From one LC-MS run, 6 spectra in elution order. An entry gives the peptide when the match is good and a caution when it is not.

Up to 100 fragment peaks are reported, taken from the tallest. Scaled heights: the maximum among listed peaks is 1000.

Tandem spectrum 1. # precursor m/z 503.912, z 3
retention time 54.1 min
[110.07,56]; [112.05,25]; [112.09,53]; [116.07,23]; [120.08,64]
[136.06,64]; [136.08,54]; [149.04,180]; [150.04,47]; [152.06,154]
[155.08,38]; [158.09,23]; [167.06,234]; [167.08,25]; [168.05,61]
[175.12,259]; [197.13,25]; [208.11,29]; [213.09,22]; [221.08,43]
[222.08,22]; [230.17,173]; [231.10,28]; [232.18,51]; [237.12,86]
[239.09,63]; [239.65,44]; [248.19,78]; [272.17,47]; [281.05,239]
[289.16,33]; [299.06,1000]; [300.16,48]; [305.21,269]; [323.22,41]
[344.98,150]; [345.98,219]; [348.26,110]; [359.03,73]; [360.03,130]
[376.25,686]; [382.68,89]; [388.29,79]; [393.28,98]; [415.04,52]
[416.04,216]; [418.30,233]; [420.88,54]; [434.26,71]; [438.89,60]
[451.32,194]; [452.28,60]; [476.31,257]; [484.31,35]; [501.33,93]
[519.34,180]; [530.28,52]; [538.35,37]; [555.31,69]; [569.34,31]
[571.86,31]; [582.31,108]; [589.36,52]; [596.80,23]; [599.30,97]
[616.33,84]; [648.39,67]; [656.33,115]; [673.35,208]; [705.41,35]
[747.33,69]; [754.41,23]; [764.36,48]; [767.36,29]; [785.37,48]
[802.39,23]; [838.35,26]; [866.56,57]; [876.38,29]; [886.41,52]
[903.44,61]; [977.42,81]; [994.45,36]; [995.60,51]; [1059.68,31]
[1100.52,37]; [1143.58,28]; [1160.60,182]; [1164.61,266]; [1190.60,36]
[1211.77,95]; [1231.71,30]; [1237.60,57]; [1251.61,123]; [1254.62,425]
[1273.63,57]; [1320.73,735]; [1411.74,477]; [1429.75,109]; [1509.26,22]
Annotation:
m/z 175.12: y_1
m/z 239.65: y_3 2+
m/z 418.30: b_1
m/z 519.34: b_2
m/z 648.39: b_3
m/z 705.41: b_4
m/z 158.09: y_1-NH3
m/z 764.36: y_6-H3PO4
m/z 382.68: y_6-H3PO4 2+
m/z 994.45: y_8-H3PO4
m/z 501.33: b_2-H2O
m/z 112.09: immonium R-NH3
m/z 120.08: immonium F
m/z 305.21: whole tag
Hits:
  (+304.21)-LTEGC(+57.02)S(+79.97)FRR (probable)
Modified residues: a TMTpro tag on the N-terminus, carbamidomethylation on C5 and phosphorylation on S6 | Explained intensity: 13% | Cleavages seen: 6 of 8 | Neutral mass: 1508.714 Da

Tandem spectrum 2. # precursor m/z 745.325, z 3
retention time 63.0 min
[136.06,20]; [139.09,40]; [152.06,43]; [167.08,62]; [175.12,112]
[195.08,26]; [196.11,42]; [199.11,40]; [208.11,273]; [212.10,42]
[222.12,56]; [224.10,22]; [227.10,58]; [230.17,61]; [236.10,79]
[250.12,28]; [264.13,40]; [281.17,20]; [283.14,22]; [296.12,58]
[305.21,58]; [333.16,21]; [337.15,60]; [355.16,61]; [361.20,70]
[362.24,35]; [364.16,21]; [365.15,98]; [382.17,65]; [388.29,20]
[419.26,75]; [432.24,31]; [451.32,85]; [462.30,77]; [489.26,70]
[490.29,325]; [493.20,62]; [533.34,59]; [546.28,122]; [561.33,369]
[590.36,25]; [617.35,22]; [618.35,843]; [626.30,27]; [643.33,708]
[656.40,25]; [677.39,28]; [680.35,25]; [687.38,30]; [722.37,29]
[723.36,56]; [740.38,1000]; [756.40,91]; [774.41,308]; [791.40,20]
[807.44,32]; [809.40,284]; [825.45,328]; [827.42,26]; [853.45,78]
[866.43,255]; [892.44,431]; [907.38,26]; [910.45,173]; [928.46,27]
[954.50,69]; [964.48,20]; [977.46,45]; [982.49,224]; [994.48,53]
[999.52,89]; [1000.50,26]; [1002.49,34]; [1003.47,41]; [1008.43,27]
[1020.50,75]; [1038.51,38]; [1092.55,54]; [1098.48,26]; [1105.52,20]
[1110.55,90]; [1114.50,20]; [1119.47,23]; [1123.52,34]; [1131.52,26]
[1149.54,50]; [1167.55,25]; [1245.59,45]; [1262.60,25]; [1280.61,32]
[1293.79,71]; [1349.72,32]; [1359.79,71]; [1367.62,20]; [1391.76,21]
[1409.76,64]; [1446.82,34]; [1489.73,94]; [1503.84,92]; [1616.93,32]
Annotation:
m/z 175.12: y_1
m/z 361.20: y_2
m/z 432.24: y_3
m/z 489.26: y_4
m/z 546.28: y_5
m/z 643.33: y_6
m/z 740.38: y_7
m/z 907.38: y_8
m/z 1008.43: y_9
m/z 362.24: b_1
m/z 419.26: b_2
m/z 490.29: b_3
m/z 561.33: b_4
m/z 618.35: b_5
m/z 1098.48: b_9
m/z 208.11: y_3-NH3 2+
m/z 626.30: y_6-NH3
m/z 723.36: y_7-NH3
m/z 809.40: y_8-H3PO4
m/z 910.45: y_9-H3PO4
m/z 1038.51: y_10-H3PO4
m/z 1119.47: y_10-NH3
m/z 1167.55: y_11-H3PO4
m/z 687.38: b_6-H2O
m/z 774.41: b_7-H3PO4
m/z 1000.50: b_9-H3PO4
m/z 462.30: a_3
m/z 533.34: a_4
m/z 590.36: a_5
m/z 199.11: internal PE-CO
m/z 212.10: internal PGG
m/z 227.10: internal PE
m/z 283.14: internal PGGA
m/z 337.15: internal PEQ-H2O
m/z 355.16: internal PEQ
m/z 305.21: whole tag
Hits:
  (+304.21)-GGAAGSS(+79.97)PEQTS(+79.97)PPGGAWR (likely)
  (+304.21)-GGAAGS(+79.97)SPEQTS(+79.97)PPGGAWR (unlikely)
From protein: non-specific serine/threonine protein kinase (Mapkapk2, A0A4P3APB9) | Neutral mass: 2232.953 Da

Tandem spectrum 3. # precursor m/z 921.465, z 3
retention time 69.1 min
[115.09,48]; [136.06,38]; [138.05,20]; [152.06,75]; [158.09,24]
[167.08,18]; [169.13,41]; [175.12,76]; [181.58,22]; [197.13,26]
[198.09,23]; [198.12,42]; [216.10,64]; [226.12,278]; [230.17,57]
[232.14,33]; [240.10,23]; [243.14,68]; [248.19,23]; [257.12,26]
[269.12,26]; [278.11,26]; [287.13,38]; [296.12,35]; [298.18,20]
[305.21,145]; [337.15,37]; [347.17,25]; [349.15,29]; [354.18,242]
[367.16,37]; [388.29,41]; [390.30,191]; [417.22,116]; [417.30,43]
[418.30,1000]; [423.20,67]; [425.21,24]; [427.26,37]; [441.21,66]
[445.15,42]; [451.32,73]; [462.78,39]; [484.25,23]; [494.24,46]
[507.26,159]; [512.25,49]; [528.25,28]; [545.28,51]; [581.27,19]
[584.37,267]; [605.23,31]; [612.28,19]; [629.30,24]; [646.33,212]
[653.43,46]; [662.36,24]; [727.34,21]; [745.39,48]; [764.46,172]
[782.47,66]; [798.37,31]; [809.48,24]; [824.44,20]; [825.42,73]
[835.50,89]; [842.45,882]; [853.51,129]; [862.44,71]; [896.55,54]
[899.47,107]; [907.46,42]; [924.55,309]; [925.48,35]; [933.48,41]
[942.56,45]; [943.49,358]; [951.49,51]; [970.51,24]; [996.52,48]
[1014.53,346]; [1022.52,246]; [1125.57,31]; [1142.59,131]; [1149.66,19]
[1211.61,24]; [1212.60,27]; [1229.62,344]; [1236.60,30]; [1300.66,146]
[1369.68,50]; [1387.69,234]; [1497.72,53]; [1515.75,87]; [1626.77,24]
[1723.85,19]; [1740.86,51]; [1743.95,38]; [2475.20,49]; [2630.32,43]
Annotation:
m/z 175.12: y_1
m/z 232.14: y_2
m/z 417.22: y_4
m/z 545.28: y_5
m/z 646.33: y_6
m/z 745.39: y_7
m/z 842.45: y_8
m/z 943.49: y_9
m/z 1014.53: y_10
m/z 1142.59: y_11
m/z 1229.62: y_12
m/z 1300.66: y_13
m/z 1387.69: y_14
m/z 1515.75: y_15
m/z 1740.86: y_17
m/z 418.30: b_1
m/z 951.49: b_6
m/z 1022.52: b_7
m/z 158.09: y_1-NH3
m/z 528.25: y_5-NH3
m/z 629.30: y_6-NH3
m/z 824.44: y_8-H2O
m/z 825.42: y_8-NH3
m/z 925.48: y_9-H2O
m/z 996.52: y_10-H2O
m/z 1125.57: y_11-NH3
m/z 1211.61: y_12-H2O
m/z 1212.60: y_12-NH3
m/z 1369.68: y_14-H2O
m/z 1497.72: y_15-H2O
m/z 1626.77: y_16-NH3
m/z 1723.85: y_17-NH3
m/z 584.37: b_3-H3PO4
m/z 782.47: b_5-H3PO4
m/z 862.44: b_5-H2O
m/z 853.51: b_6-H3PO4
m/z 933.48: b_6-H2O
m/z 924.55: b_7-H3PO4
m/z 1149.66: b_9-H3PO4
m/z 390.30: a_1
m/z 169.13: internal PV-CO
m/z 197.13: internal PV
m/z 198.09: internal QS-H2O
m/z 198.12: internal PQ-CO
m/z 216.10: internal QS
m/z 226.12: internal PQ
m/z 257.12: internal QQ
m/z 269.12: internal QSA-H2O
m/z 287.13: internal QSA
m/z 298.18: internal TPV
m/z 354.18: internal PQQ
m/z 425.21: internal APQQ
m/z 441.21: internal PQQS
m/z 512.25: internal PQQSA
m/z 605.23: internal PS(+79.97)PTAA
m/z 305.21: whole tag
Hits:
  (+304.21)-LPS(+79.97)PTAAPQQSASQATPVTQGQGR (confident)
Modified residues: a TMTpro tag on the N-terminus and phosphorylation on S3 | Explained intensity: 78% | Cleavages seen: 17 of 23 | From protein: Synapsin-1 (Syn1, O88935) | Neutral mass: 2761.373 Da

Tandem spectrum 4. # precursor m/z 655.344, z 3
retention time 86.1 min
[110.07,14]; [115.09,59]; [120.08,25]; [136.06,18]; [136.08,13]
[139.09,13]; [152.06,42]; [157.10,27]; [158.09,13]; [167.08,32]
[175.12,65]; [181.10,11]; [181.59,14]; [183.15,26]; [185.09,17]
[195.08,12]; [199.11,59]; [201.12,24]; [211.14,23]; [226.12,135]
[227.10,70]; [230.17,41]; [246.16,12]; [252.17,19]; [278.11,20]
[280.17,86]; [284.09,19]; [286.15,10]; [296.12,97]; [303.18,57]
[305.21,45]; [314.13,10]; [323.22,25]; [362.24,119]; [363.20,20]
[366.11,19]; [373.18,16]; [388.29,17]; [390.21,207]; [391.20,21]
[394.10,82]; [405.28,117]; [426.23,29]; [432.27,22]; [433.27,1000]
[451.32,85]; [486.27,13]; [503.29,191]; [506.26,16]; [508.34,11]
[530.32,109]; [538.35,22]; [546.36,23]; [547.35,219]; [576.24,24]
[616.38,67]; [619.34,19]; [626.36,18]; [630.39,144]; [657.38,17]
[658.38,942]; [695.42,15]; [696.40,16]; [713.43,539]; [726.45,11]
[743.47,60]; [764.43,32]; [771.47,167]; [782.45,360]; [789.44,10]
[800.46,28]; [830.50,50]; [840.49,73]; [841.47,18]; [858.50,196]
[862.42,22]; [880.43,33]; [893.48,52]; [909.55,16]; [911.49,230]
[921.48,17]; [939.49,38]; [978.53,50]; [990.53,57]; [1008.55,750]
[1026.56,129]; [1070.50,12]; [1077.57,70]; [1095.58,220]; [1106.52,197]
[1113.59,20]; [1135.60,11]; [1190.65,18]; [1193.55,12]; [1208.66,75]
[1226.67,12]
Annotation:
m/z 175.12: y_1
m/z 246.16: y_2
m/z 303.18: y_3
m/z 390.21: y_4
m/z 503.29: y_5
m/z 616.38: y_6
m/z 713.43: y_7
m/z 880.43: y_8
m/z 1106.52: y_10
m/z 1193.55: y_11
m/z 362.24: b_1
m/z 433.27: b_2
m/z 530.32: b_3
m/z 658.38: b_4
m/z 771.47: b_5
m/z 858.50: b_6
m/z 158.09: y_1-NH3
m/z 286.15: y_3-NH3
m/z 373.18: y_4-NH3
m/z 486.27: y_5-NH3
m/z 695.42: y_7-H2O
m/z 696.40: y_7-NH3
m/z 782.45: y_8-H3PO4
m/z 862.42: y_8-H2O
m/z 911.49: y_9-H3PO4
m/z 1008.55: y_10-H3PO4
m/z 1095.58: y_11-H3PO4
m/z 1208.66: y_12-H3PO4
m/z 840.49: b_6-H2O
m/z 841.47: b_6-NH3
m/z 405.28: a_2
m/z 630.39: a_4
m/z 743.47: a_5
m/z 830.50: a_6
m/z 157.10: internal SP-CO
m/z 167.08: internal SP-H2O
m/z 183.15: internal PL-CO
m/z 185.09: internal SP
m/z 199.11: internal PE-CO
m/z 201.12: internal LS
m/z 211.14: internal PL
m/z 226.12: internal PQ
m/z 227.10: internal PE
m/z 296.12: internal SPE-H2O
m/z 314.13: internal SPE
m/z 394.10: internal PES(+79.97)
m/z 426.23: internal PQLS
m/z 305.21: whole tag
Hits:
  (+304.21)-GAPQLSPES(+79.97)PLLSGAR (confident)
Modified residues: a TMTpro tag on the N-terminus and phosphorylation on S9 | Explained intensity: 81% | Cleavages seen: 14 of 15 | From protein: Max-like protein X (Mlx, O08609) | Neutral mass: 1963.010 Da

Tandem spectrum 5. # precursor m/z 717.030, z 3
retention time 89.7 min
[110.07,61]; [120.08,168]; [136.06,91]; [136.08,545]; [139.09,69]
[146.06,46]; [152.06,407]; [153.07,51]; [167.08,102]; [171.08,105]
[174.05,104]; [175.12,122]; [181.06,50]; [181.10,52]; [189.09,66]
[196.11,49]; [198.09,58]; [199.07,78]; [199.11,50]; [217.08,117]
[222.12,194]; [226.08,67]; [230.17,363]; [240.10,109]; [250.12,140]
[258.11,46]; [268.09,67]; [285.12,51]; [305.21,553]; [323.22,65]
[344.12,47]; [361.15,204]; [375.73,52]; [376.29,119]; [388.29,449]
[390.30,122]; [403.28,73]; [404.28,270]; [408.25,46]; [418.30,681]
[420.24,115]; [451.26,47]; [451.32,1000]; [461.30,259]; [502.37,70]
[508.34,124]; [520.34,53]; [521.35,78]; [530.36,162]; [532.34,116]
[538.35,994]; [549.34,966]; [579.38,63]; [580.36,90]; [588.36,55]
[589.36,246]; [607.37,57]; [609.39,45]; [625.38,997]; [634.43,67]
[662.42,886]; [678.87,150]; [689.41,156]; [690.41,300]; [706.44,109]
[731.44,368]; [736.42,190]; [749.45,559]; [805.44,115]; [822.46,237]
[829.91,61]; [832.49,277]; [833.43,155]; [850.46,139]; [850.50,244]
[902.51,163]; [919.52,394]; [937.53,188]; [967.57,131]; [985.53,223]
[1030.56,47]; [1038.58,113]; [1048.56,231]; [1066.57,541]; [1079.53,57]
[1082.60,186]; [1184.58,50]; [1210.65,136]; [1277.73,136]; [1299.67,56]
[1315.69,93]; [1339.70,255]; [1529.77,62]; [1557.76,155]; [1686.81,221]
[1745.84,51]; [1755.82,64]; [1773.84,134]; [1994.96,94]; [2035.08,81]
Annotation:
m/z 451.32: y_1
m/z 538.35: y_2
m/z 625.38: y_3
m/z 418.30: b_1
m/z 549.34: b_2
m/z 662.42: b_3
m/z 749.45: b_4
m/z 850.50: b_5
m/z 937.53: b_6
m/z 1066.57: b_7
m/z 520.34: y_2-H2O
m/z 607.37: y_3-H2O
m/z 736.42: y_4-NH3
m/z 822.46: y_5-H3PO4
m/z 985.53: y_6-H3PO4
m/z 731.44: b_4-H2O
m/z 832.49: b_5-H2O
m/z 919.52: b_6-H2O
m/z 1048.56: b_7-H2O
m/z 390.30: a_1
m/z 521.35: a_2
m/z 634.43: a_3
m/z 1038.58: a_7
m/z 171.08: internal ST-H2O
m/z 189.09: internal ST
m/z 199.07: internal SE-H2O
m/z 217.08: internal SE
m/z 136.08: immonium Y
m/z 305.21: whole tag
Hits:
  (+304.21)-LMLSTSEYS(+79.97)QSSK(+304.21) (confident)
Modified residues: a TMTpro tag on the N-terminus, phosphorylation on S9 and a TMTpro tag on K13 | Explained intensity: 56% | Cleavages seen: 10 of 12 | Neutral mass: 2148.068 Da

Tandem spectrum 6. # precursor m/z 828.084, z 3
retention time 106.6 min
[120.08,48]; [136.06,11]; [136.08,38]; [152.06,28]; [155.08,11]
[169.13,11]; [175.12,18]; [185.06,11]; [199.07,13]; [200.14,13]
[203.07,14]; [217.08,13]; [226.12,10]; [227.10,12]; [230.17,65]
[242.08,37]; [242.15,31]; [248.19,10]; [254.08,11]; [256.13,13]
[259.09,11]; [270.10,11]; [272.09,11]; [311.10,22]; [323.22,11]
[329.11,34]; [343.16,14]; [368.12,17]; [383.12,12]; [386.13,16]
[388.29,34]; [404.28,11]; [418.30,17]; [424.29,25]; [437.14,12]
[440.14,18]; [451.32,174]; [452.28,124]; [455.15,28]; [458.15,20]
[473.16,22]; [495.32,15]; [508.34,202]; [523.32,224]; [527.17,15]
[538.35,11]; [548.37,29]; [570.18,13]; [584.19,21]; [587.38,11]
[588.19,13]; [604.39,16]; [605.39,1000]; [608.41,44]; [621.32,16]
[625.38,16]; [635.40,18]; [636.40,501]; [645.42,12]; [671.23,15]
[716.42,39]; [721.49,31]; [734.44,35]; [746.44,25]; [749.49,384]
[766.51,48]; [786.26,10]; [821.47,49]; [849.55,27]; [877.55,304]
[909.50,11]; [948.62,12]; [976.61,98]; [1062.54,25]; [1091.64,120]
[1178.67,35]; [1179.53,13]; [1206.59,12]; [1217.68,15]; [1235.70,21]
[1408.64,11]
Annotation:
m/z 451.32: y_1
m/z 508.34: y_2
m/z 605.39: y_3
m/z 734.44: y_4
m/z 821.47: y_5
m/z 452.28: b_1
m/z 523.32: b_2
m/z 636.40: b_3
m/z 749.49: b_4
m/z 877.55: b_5
m/z 976.61: b_6
m/z 1091.64: b_7
m/z 1178.67: b_8
m/z 1235.70: b_9
m/z 587.38: y_3-H2O
m/z 716.42: y_4-H2O
m/z 1062.54: y_8-H3PO4
m/z 1206.59: y_10-H3PO4
m/z 1408.64: y_12-H3PO4
m/z 1217.68: b_9-H2O
m/z 424.29: a_1
m/z 495.32: a_2
m/z 608.41: a_3
m/z 721.49: a_4
m/z 849.55: a_5
m/z 948.62: a_6
m/z 155.08: internal PG
m/z 185.06: internal DS-H2O
m/z 199.07: internal SE-H2O
m/z 203.07: internal DS
m/z 217.08: internal SE
m/z 227.10: internal EP
m/z 242.15: internal LQ
m/z 343.16: internal QVD
m/z 120.08: immonium F
Hits:
  (+304.21)-FALLQVDSGSGS(+79.97)DSEPGK(+304.21) (likely)
  (+304.21)-FALLQVDSGS(+79.97)GSDSEPGK(+304.21) (unlikely)
From protein: G kinase-anchoring protein 1 (Gkap1, Q9JMB0) | Neutral mass: 2481.230 Da

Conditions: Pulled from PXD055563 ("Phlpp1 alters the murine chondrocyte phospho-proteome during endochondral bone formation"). Sample species: Mus musculus. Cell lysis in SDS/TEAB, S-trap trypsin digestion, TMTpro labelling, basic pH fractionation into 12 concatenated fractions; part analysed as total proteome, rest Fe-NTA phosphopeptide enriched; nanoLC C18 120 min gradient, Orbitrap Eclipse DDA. Conditions of this sample: material: chondrocytes; extract: phosphopeptide enriched (Fe-NTA); fraction: 07. Enzyme used for proteolysis: trypsin.